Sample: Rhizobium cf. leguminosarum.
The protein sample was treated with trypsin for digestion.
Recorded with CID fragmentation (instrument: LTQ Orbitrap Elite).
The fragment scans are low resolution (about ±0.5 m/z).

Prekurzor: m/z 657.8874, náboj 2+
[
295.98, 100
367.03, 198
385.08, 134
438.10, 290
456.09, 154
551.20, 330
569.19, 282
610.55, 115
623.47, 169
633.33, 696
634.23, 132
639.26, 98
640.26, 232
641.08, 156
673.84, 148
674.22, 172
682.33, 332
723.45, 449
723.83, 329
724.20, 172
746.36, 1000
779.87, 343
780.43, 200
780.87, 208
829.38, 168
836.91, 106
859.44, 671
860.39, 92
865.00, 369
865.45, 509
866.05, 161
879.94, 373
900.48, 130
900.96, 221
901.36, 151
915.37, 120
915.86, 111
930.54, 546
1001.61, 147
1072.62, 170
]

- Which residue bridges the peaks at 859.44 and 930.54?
  The match is alanine (A): gap 71.10, residue mass 71.04.

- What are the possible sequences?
  ELAAAILPFLEK
Estimated confidence: 99%

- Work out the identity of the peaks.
  633.33 = y5 | 746.36 = y6 | 859.44 = y7 | 930.54 = y8 | 1001.61 = y9 | 1072.62 = y10 | 385.08 = b4 | 456.09 = b5 | 569.19 = b6 | 682.33 = b7 | 438.10 = b5-H2O | 551.20 = b6-H2O | 634.23 = y5 isotope | 860.39 = y7 isotope

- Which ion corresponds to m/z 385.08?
  The ion b4 gives the peak at m/z 385.08; it corresponds to the first 4 residues (ELAA), charge 1+.